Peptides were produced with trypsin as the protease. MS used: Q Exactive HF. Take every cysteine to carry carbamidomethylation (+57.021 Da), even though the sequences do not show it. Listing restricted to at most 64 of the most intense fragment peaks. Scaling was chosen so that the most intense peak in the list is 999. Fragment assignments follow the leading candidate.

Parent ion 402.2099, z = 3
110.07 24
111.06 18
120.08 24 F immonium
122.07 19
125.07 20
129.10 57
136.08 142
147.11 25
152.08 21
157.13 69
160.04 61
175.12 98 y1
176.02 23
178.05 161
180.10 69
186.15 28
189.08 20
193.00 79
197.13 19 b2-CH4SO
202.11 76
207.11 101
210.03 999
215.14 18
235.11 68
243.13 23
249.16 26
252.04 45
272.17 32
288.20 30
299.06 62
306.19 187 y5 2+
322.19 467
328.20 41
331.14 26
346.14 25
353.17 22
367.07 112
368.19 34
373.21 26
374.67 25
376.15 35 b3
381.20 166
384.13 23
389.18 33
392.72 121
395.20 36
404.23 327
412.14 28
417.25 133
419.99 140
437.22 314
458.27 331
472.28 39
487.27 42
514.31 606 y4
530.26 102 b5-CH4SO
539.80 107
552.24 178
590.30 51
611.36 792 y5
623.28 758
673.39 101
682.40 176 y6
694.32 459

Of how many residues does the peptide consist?
The peptide is 10 residues long.

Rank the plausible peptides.
1. LM[Oxidation]DFAPPNKR (near certain)